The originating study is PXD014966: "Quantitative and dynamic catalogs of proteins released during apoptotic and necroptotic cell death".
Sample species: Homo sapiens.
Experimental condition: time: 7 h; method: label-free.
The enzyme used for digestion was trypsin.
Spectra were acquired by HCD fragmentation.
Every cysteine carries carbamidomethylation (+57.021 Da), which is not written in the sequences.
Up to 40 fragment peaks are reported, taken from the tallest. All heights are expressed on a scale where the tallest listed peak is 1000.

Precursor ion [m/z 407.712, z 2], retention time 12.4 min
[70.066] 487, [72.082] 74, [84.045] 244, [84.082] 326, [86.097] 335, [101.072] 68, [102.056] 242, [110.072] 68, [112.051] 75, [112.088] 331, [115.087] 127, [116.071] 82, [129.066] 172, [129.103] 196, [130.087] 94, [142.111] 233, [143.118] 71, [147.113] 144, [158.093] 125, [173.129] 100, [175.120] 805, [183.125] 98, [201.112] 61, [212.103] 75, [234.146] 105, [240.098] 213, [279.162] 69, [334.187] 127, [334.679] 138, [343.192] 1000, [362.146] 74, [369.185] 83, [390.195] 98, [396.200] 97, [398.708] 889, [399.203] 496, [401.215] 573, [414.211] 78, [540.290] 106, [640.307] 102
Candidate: AGREPER
Certainty: 30%
Matched peaks: immonium P at 70.066, immonium E-H2O at 84.045, a2+ at 101.072, immonium E at 102.056, immonium R-NH3 at 112.088, b2+ at 129.066, y1-NH3+ at 158.093, y1+ at 175.120, y5-H2O++ at 334.679, b4-H2O+ at 396.200, precursor-H2O++ at 398.708, precursor-NH3++ at 399.203, y3+ at 401.215, b4+ at 414.211, b6+ at 640.307